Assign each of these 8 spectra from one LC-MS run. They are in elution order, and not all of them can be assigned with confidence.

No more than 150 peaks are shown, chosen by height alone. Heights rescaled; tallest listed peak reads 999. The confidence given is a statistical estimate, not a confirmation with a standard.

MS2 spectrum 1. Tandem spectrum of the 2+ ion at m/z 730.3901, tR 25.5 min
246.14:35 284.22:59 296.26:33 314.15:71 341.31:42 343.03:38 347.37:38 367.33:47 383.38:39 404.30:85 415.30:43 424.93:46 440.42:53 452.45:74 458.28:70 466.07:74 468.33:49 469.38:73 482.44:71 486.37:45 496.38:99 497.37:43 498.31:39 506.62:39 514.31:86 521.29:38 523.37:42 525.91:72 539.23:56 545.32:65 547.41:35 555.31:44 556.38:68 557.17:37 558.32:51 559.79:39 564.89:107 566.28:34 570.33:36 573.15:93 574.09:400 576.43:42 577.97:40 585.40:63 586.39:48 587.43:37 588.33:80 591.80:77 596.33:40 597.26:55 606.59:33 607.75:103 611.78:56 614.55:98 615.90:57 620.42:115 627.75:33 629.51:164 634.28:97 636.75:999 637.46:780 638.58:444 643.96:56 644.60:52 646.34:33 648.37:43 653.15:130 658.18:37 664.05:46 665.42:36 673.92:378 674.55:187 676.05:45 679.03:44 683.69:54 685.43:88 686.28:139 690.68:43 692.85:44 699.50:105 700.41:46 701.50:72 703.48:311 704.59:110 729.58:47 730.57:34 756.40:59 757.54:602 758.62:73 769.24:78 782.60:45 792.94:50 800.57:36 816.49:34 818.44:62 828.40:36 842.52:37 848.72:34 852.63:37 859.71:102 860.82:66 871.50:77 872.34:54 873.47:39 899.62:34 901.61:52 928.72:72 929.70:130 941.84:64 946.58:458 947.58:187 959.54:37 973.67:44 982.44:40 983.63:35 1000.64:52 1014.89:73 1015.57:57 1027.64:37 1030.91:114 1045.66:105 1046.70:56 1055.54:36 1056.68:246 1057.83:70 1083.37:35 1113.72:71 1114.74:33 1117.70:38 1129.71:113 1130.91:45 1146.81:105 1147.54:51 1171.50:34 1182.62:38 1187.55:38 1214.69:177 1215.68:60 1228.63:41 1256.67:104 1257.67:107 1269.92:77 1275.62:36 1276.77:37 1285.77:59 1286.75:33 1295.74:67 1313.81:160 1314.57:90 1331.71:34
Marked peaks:
347.37: y3
703.48: y6
859.71: y7
946.58: y8
1045.66: y9
1146.81: y10
574.09: y10++
673.92: y12++
415.30: b4
514.31: b5
757.54: b7
1113.72: b10
1214.69: b11
1313.81: b12
588.33: y5-H2O
685.43: y6-H2O
842.52: y7-NH3
1027.64: y9-H2O
1129.71: y10-NH3
564.89: y10-H2O++
1257.67: y11-H2O
629.51: y11-H2O++
296.26: b3-H2O
496.38: b5-H2O
1295.74: b12-H2O
486.37: a5
497.37: b5-H2O 13C
704.59: y6 13C
758.62: b7 13C
860.82: y7 13C
947.58: y8 13C
1046.70: y9 13C
1114.74: b10 13C
1130.91: y10-NH3 13C
1215.68: b11 13C
Interpretation: LAETVSRPSD(+57.02)TVK
Posterior probability: 45%

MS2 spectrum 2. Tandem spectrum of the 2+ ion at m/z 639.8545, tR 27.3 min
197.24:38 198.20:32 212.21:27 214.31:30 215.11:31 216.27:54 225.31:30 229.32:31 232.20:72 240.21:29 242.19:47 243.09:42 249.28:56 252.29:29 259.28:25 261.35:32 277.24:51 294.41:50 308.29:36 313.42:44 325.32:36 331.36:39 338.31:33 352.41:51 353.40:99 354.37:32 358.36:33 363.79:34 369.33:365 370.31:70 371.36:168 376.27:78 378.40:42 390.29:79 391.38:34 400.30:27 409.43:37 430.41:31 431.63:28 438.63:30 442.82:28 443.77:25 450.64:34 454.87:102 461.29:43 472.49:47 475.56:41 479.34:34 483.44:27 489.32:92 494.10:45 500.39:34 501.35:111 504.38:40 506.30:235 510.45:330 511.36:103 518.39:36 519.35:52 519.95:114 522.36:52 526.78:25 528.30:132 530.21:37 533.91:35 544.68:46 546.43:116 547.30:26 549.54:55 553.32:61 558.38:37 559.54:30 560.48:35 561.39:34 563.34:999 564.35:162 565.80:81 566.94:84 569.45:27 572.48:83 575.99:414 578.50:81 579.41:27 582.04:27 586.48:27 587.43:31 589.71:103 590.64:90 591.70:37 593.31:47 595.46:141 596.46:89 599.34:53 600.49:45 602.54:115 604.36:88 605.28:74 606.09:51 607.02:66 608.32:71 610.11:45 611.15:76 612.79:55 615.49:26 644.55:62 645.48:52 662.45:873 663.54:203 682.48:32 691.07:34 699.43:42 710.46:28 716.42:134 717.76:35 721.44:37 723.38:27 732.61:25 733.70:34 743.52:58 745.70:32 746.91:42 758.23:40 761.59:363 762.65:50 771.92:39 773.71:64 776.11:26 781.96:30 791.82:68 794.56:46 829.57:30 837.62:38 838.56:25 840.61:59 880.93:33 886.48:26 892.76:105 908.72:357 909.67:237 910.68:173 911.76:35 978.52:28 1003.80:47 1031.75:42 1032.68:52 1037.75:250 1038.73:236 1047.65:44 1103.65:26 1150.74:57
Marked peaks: none made
Interpretation: no peptide assigned

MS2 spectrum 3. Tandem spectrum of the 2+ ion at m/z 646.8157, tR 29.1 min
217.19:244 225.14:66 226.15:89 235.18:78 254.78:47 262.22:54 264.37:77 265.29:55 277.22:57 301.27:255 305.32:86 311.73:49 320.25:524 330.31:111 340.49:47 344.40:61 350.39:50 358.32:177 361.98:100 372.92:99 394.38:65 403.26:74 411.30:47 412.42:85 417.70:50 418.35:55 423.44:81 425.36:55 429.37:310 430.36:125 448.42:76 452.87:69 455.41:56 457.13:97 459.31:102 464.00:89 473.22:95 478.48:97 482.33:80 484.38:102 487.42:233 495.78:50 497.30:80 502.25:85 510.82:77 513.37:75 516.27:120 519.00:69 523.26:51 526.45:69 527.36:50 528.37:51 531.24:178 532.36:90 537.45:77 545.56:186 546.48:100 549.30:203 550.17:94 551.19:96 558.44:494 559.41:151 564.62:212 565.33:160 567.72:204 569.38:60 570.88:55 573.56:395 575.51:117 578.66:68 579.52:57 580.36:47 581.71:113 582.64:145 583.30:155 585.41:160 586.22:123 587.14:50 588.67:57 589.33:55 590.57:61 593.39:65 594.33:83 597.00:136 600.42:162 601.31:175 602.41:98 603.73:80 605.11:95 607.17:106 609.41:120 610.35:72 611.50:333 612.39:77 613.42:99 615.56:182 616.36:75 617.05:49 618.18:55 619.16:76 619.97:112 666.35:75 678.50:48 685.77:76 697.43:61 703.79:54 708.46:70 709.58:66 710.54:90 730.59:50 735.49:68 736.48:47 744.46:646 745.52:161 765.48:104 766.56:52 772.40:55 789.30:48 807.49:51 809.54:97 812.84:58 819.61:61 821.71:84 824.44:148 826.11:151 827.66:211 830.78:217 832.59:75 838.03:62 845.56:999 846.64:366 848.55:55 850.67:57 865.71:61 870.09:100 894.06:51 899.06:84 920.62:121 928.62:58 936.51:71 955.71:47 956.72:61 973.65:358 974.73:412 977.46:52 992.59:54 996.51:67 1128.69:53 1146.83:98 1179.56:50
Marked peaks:
301.27: y3
358.32: y4
429.37: y5
558.44: y6
744.46: y7
372.92: y7++
845.56: y8
423.44: y8++
973.65: y9
487.42: y9++
320.25: b2
448.42: b3
549.30: b4
735.49: b5
992.59: b8
955.71: y9-H2O
1128.69: b10-H2O
550.17: b4 13C
559.41: y6 13C
745.52: y7 13C
846.64: y8 13C
Interpretation: (+57.02)-FDKTWEAGPGK
Posterior probability: 45%
Could also be: FD(+57.02)KTWEAGPGK (30%)

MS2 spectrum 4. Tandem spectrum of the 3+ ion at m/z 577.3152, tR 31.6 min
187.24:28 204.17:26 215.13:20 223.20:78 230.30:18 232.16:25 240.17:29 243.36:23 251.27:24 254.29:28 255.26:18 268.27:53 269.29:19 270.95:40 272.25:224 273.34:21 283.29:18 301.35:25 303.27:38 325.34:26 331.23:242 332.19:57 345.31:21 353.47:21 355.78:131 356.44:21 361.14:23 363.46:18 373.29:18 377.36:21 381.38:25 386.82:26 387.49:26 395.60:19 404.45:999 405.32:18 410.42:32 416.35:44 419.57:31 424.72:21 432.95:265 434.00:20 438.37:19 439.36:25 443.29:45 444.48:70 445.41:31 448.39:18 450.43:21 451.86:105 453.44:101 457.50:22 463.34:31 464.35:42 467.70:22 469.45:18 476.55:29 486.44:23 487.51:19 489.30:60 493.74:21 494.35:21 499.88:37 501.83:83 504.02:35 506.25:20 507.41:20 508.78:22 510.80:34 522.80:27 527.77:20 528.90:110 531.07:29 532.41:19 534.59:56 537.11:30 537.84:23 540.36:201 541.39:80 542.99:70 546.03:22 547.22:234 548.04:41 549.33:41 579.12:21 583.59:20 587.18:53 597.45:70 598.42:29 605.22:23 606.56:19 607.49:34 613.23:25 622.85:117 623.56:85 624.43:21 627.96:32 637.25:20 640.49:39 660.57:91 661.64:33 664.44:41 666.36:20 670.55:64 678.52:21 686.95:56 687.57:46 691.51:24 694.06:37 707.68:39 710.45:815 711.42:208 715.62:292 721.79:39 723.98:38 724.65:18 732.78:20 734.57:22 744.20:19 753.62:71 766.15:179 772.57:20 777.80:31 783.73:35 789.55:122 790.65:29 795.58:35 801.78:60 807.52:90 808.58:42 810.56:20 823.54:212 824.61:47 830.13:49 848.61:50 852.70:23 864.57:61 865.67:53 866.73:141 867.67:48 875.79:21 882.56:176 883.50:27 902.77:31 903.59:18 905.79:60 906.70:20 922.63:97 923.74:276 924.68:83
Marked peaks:
443.29: y5
540.36: y6
597.45: y7
710.45: y8
355.78: y8++
807.52: y9
404.45: y9++
864.57: y10
432.95: y10++
622.85: y14++
715.62: y16++
766.15: y17++
486.44: b6
640.49: b8
753.62: b9
866.73: b10
923.74: b11
272.25: y3-NH3
789.55: y9-H2O
453.44: b11-H2O++
541.39: y6 13C
598.42: y7 13C
711.42: y8 13C
790.65: y9-H2O 13C
808.58: y9 13C
867.67: b10 13C
924.68: b11 13C
Interpretation: AGATGKPGLLGPP(+15.99)GPPGGGR
Posterior probability: 75%

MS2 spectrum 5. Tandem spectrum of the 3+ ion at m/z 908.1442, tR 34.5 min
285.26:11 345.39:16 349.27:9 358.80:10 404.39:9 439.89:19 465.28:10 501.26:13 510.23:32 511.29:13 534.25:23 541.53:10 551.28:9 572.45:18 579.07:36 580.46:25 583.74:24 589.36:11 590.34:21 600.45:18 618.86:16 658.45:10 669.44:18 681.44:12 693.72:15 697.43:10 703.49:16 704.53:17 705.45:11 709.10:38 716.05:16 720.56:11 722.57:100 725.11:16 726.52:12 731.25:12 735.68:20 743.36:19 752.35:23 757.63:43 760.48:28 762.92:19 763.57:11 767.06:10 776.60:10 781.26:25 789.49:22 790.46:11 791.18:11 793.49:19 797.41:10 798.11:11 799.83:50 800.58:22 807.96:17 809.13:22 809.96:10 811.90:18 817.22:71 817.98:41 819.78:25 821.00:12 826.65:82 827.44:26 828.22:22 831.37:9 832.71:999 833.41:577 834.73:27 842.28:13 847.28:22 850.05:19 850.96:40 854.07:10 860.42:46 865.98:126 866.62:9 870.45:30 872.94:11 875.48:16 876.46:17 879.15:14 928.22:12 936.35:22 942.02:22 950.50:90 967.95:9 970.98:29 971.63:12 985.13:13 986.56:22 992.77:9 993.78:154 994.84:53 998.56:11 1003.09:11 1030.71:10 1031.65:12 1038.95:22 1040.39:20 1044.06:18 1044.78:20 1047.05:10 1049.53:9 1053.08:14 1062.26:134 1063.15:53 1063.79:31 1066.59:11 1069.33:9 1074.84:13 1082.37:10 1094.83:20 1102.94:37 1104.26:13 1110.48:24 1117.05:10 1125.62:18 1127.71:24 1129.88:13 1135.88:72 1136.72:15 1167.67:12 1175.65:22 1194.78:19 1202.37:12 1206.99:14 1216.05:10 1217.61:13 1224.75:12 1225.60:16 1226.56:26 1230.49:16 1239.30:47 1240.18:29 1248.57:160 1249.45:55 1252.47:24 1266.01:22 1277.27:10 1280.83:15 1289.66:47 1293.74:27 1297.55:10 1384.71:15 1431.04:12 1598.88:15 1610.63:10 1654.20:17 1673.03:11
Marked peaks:
950.50: y18++
993.78: y19++
1062.26: y20++
1135.88: y21++
1248.57: y24++
832.71: y24+++
1293.74: b13
826.65: b24+++ or y24-H2O+++
Interpretation: KVPGAFHSVTTPAQVQRPSSQS(+27.99)ASVK
Posterior probability: 35%
Could also be: KVPGAFHSVTTPAQVQRPSSQSAS(+27.99)VK (35%); KVPGAFHSVTTPAQVQRPSS(+27.99)QSASVK (10%)

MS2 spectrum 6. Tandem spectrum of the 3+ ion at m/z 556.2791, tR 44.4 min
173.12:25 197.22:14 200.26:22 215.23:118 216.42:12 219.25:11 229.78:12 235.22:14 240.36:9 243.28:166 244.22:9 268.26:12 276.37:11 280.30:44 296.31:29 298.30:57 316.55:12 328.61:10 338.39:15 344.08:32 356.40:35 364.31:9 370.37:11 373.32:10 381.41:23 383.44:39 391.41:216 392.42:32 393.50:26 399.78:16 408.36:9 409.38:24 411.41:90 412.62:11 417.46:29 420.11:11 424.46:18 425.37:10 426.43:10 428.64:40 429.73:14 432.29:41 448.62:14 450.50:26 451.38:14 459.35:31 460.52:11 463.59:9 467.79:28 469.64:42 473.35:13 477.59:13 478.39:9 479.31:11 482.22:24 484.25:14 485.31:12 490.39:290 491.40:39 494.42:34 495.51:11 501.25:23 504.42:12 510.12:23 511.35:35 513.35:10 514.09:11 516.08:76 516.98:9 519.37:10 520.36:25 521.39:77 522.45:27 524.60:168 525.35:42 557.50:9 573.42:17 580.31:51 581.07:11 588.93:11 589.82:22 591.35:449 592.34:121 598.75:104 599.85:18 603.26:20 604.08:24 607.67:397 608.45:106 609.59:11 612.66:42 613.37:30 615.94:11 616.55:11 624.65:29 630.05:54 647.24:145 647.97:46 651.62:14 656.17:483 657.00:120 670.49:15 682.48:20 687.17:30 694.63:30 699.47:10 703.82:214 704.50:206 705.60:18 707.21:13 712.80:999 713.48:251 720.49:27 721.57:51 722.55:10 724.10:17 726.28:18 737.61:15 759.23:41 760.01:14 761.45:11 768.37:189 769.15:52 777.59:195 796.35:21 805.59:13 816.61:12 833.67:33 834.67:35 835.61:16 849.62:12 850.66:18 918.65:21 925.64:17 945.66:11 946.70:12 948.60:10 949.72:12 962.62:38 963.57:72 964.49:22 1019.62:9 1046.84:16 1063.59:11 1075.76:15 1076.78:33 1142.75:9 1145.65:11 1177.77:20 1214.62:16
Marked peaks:
391.41: y3
490.39: y4
591.35: y5
704.50: y6
833.67: y7
417.46: y7++
607.67: y10++
656.17: y11++
712.80: y12++
777.59: y13++
243.28: b2
356.40: b3
963.57: b8
1076.78: b9
1177.77: b10
682.48: b12++
215.23: a2
392.42: y3 13C
491.40: y4 13C
592.34: y5 13C
705.60: y6 13C
964.49: b8 13C
Interpretation: LELPHEN(+0.98)ELTVSER
Posterior probability: 85%

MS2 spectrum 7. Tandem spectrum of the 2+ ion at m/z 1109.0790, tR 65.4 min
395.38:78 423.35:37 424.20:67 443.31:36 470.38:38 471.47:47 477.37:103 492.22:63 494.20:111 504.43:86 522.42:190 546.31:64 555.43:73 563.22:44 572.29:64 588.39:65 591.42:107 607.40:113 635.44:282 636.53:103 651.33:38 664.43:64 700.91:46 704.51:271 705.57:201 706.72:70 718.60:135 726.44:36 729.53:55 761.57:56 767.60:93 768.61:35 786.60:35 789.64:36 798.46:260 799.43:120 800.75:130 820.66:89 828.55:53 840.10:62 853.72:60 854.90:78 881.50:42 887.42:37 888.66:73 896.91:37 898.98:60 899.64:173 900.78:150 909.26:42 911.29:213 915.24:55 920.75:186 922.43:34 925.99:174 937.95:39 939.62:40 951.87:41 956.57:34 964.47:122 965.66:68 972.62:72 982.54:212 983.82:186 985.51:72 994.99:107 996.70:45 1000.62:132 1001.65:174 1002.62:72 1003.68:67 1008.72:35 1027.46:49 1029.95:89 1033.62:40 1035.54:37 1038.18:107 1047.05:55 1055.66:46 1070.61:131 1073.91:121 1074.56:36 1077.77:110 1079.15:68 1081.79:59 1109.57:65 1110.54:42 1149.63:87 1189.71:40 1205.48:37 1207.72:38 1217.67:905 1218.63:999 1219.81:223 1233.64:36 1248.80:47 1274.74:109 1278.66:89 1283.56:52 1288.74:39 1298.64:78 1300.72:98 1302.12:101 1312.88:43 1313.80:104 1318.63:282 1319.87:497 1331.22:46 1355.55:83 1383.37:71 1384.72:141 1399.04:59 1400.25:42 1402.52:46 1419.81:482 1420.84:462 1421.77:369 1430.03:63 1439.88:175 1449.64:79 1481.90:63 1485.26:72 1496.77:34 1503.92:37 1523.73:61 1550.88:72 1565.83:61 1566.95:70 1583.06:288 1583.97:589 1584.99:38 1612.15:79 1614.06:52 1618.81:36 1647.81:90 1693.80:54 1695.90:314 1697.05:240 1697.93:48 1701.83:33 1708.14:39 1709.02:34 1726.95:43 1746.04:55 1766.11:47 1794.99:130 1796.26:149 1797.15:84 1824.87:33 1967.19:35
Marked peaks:
492.22: y4
704.51: y6
920.75: y8
1033.62: y9
1217.67: y11
1318.63: y12
1419.81: y13
1583.06: y14
1695.90: y15
1794.99: y16
423.35: b4
522.42: b5
635.44: b6
798.46: b7
899.64: b8
1000.62: b9
588.39: y5-NH3
1300.72: y12-H2O
1565.83: y14-NH3
504.43: b5-H2O
881.50: b8-H2O
982.54: b9-H2O
395.38: a4
607.40: a6
972.62: a9
636.53: b6 13C
799.43: b7 13C
1420.84: y13 13C
1566.95: y14-NH3 13C
1697.05: y15 13C
Interpretation: HDGIVLYTTPSITDVLGYPR
Posterior probability: 99%

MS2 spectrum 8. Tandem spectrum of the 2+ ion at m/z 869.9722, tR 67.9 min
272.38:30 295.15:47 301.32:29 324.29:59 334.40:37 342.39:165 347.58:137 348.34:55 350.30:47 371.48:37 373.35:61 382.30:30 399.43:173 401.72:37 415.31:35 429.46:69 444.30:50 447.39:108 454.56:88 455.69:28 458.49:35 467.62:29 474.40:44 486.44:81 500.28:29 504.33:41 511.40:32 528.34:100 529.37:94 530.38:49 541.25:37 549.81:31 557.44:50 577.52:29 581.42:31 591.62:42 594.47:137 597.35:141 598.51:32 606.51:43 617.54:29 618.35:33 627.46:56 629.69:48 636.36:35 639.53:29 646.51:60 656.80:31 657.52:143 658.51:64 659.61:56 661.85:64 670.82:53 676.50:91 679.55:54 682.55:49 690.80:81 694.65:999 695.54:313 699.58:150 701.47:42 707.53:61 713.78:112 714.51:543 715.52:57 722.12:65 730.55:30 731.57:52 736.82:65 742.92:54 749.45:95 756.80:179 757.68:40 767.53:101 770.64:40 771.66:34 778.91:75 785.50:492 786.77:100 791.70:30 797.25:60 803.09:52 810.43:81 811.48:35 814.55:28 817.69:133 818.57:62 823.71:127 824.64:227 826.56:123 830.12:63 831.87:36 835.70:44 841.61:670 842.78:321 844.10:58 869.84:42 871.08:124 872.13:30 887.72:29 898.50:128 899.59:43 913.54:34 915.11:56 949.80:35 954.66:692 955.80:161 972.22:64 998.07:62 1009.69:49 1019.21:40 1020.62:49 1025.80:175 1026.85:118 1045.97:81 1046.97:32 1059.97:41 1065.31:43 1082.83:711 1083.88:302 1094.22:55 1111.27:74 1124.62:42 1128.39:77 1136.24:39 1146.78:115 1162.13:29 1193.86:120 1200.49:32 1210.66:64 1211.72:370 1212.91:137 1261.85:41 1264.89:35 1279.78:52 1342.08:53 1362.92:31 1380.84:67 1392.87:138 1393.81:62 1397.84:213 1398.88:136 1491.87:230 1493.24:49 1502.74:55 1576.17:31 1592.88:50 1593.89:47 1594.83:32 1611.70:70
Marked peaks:
347.58: y3
597.35: y5
694.65: y6
841.61: y7
954.66: y8
1025.80: y9
1082.83: y10
1211.72: y11
1397.84: y13
699.58: y13++
342.39: b3
399.43: b4
528.34: b5
657.52: b6
714.51: b7
785.50: b8
898.50: b9
1279.78: b12
1392.87: b13
1491.87: b14
1592.88: b15
676.50: y6-H2O
823.71: y7-H2O
824.64: y7-NH3
1193.86: y11-H2O
1380.84: y13-NH3
324.29: b3-H2O
639.53: b6-H2O
767.53: b8-H2O
1124.62: b11-H2O
1261.85: b12-H2O
371.48: a4
598.51: y5 13C
658.51: b6 13C
695.54: y6 13C
715.52: b7 13C
842.78: y7 13C
899.59: b9 13C
955.80: y8 13C
1026.85: y9 13C
1083.88: y10 13C
1212.91: y11 13C
1393.81: b13 13C
1398.88: y13 13C
1593.89: b15 13C
Interpretation: (+27.99)-SILGEEGALFPHIVTK
Posterior probability: 80%
Could also be: S(+27.99)ILGEEGALFPHIVTK (5%)

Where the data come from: Taxon: Drosophila melanogaster. The sample: strain: S2; material: cells, immunoprecipitated gel band. Digestion of the proteins employed trypsin. Instrument: LTQ Orbitrap Elite, CID. Low-resolution MS/MS; allow 0.5 m/z on fragment masses.